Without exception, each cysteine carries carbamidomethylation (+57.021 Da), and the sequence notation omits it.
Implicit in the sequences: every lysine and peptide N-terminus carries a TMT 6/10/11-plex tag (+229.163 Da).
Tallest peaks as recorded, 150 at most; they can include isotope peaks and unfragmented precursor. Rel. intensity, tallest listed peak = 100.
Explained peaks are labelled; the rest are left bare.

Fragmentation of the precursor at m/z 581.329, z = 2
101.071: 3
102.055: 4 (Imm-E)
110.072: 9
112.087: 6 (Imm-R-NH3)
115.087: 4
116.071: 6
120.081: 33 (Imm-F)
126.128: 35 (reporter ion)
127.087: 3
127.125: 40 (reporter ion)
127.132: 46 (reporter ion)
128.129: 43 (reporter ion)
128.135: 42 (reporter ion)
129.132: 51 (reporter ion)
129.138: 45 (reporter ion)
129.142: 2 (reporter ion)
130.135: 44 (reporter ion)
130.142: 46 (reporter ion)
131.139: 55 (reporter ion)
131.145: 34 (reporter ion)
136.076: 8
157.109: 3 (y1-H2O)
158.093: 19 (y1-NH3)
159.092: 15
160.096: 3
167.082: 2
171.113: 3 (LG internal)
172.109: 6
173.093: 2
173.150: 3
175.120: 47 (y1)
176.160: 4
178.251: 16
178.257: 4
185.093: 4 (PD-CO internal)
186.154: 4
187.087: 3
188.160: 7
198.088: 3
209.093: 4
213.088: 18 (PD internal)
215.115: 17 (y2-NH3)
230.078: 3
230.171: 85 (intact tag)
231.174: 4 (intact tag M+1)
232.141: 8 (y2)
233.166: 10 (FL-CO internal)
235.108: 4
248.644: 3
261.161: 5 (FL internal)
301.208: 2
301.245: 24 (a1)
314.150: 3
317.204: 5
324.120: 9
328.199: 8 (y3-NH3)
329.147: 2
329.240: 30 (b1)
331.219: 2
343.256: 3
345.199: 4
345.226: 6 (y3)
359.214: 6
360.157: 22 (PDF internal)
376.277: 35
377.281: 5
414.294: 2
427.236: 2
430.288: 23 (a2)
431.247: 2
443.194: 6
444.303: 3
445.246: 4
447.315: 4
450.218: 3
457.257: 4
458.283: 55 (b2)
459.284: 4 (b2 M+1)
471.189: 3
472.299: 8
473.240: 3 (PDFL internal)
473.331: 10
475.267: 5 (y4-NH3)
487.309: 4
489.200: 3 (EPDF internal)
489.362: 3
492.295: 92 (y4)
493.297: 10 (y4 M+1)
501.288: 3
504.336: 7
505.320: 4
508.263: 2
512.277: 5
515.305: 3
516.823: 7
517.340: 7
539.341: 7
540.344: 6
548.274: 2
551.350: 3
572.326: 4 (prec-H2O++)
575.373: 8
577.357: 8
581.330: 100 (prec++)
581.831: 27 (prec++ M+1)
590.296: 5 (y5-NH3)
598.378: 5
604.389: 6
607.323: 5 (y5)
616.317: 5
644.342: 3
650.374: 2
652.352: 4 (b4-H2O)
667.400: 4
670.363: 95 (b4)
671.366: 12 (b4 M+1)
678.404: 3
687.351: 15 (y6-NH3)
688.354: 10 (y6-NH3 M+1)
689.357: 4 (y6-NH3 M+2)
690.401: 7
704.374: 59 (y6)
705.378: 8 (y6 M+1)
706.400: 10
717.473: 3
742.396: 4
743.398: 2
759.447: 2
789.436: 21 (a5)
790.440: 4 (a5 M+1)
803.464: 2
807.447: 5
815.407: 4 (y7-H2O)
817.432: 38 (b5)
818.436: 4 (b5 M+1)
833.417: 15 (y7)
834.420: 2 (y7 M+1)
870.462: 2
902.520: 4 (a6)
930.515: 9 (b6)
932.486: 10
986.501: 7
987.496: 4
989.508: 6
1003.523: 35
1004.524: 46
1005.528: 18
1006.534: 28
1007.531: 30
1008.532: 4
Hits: {"VEPDFLGR": "99%"}
Chemical formula: C50[13C]4H85N12[15N]O15
Backbone bonds with an ion: 7 of 7
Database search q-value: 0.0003
Species: Desulfitobacterium hafniense
Precursor neutral mass: 1160.643 Da

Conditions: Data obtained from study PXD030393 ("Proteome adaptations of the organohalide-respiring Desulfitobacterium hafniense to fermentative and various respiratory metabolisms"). The sample originates from Desulfitobacterium hafniense DCB-2. Recorded for this sample: strain: DCB-2; material: cells; extract: OFF-Gel peptide fraction; fraction: 01. Proteolytic enzyme: trypsin. Spectra from Orbitrap Fusion Lumos, fragmentation method HCD.